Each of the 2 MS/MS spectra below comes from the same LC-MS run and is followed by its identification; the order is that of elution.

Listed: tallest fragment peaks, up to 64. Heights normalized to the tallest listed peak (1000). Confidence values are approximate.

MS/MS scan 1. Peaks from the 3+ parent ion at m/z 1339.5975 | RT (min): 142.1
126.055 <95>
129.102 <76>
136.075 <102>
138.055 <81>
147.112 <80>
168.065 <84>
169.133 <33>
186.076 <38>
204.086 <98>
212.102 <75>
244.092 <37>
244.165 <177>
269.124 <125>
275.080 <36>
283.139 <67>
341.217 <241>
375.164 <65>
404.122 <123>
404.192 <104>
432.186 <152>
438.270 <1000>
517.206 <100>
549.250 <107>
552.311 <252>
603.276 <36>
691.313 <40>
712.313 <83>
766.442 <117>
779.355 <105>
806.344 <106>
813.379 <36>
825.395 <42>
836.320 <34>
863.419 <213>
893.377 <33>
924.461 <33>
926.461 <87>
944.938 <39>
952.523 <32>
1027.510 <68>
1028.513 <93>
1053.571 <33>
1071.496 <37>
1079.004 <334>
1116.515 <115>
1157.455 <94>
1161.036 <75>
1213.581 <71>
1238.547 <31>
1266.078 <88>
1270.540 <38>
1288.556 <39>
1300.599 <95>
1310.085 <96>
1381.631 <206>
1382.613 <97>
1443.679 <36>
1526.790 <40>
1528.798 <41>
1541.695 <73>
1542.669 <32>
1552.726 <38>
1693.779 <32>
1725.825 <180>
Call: C[+57.0215]GGELGDFTGYIESPNYPGNYPANTEC[+57.0215]TWTINPPPK, 0.99
Modifications: carbamidomethylation on C1 and carbamidomethylation on C27
Assignments: 147.112 [y1]; 244.165 [y2]; 341.217 [y3]; 438.270 [y4]; 552.311 [y5]; 766.442 [y7]; 952.523 [y8]; 1053.571 [y9]; 1443.679 [y12]; 1725.825 [y15]; 863.419 [y15++]; 944.938 [y16++]; 1079.004 [y19++]; 1266.078 [y22++]; 275.080 [b3]; 404.122 [b4]; 517.206 [b5]; 836.320 [b8]; 1157.455 [b11]; 1270.540 [b12]; 129.102 [y1-H2O]; 1300.599 [y23-H2O++]; 212.102 [PN internal]; 244.092 [GGE internal]; 269.124 [PGN internal]; 283.139 [PAN internal]; 375.164 [PNY internal]; 432.186 [NYPG internal]; 136.075 [Imm-Y]

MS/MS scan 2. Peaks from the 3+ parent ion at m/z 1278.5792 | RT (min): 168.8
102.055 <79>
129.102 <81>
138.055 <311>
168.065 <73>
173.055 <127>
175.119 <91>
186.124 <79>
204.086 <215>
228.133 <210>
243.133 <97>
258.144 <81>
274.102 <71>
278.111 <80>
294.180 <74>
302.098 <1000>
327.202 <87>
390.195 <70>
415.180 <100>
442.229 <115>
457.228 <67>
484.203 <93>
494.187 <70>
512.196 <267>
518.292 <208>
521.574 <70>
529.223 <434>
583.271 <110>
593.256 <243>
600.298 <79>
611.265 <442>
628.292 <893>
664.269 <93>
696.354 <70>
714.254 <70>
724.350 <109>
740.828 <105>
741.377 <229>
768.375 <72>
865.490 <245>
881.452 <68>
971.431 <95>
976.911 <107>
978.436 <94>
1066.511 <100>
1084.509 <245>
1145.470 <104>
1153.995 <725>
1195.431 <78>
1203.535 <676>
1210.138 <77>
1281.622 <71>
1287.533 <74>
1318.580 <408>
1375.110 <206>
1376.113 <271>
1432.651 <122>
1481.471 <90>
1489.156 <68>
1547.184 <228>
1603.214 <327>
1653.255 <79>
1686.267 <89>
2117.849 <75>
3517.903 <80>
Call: DGELNVLDDILTEVPEQDDELYNPESEQDKNEK at M+1, 0.90
Modifications: none
Assignments: 390.195 [y3]; 518.292 [y4]; 1203.535 [y10]; 740.828 [y12++]; 976.911 [y16++]; 1153.995 [y19++]; 1318.580 [y22++]; 1375.110 [y23++]; 1489.156 [y25++]; 1603.214 [y27++]; 173.055 [b2]; 302.098 [b3]; 415.180 [b4]; 529.223 [b5]; 628.292 [b6]; 741.377 [b7]; 971.431 [b9]; 1084.509 [b10]; 129.102 [y1-H2O]; 258.144 [y2-H2O]; 1145.470 [y19-NH3++]; 512.196 [b5-NH3]; 611.265 [b6-NH3]; 724.350 [b7-NH3]; 1066.511 [b10-H2O]; 1281.622 [b12-NH3]; 274.102 [a3]; 600.298 [a6]; 228.133 [LN internal]; 243.133 [EL internal]; 278.111 [YN internal]; 327.202 [LNV internal]; 442.229 [NVLD internal]; 457.228 [LDDI internal]; 714.254 [PEQDDE internal]; 102.055 [Imm-E]

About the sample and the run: Species of origin: Homo sapiens. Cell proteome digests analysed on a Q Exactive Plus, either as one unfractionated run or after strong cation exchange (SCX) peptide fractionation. Recorded for this sample: method: strong cation exchange fractionation; extract: strong cation exchange peptide fraction; fraction: SCX fraction 3. Cleaved with trypsin. Fragmentation mode: HCD.